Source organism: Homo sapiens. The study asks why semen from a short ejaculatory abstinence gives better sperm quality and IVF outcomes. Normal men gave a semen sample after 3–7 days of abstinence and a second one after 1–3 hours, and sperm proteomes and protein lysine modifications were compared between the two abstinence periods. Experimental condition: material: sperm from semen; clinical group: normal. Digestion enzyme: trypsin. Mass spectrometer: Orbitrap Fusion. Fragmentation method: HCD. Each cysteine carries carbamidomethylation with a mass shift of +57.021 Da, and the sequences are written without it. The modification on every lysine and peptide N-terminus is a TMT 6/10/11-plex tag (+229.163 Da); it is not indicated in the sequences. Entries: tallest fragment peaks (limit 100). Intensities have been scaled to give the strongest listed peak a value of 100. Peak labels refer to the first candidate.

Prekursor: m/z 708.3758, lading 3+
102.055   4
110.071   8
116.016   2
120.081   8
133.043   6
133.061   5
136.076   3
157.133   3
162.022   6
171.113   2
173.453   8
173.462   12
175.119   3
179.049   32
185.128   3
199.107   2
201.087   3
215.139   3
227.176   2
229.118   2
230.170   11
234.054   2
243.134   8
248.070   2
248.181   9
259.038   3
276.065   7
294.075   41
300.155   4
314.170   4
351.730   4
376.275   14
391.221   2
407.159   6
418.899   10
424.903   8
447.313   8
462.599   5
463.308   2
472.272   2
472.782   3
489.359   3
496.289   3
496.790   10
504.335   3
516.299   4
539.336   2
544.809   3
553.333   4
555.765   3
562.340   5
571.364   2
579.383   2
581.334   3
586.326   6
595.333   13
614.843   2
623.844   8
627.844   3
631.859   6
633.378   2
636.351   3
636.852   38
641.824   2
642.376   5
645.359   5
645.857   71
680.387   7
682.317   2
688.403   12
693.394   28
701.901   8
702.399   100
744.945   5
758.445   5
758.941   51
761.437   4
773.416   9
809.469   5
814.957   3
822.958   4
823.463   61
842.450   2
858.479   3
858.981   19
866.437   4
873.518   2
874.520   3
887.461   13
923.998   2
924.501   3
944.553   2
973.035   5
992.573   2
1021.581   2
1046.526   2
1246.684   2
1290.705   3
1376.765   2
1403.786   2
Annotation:
immonium E	102.055
immonium C(cam)	133.043
internal-AL-CO	157.133
y1	179.049
internal-AL	185.128
internal-EA	201.087
internal-TL	215.139
internal-LL	227.176
internal-LD	229.118
whole tag	230.170
internal-LE	243.134
y2-H2O	276.065
y2	294.075
internal-ALD	300.155
internal-LEA	314.170
b2^2	351.730
y3	407.159
b5^2	472.782
b6^2	516.299
b7^2	544.809
b8-H2O^2	586.326
b8^2	595.333
b9-H2O^2	636.852
b9^2	645.857
b10-H2O^2	693.394
b10^2	702.399
b11^2	758.941
b12^2	823.463
b13^2	858.981
b4	873.518
b5	944.553
b15^2	973.035
b9	1290.705
b10	1403.786
Candidate: KDGNASGTTLLEALDC 0.99
Theoretical neutral mass: 2122.0982 Da; Bond coverage: 13 of 15; Observed mass: 2122.106 Da; Specificity: one end was not made by the enzyme; Residues whose order the peaks leave open: K1-D2, G3-N4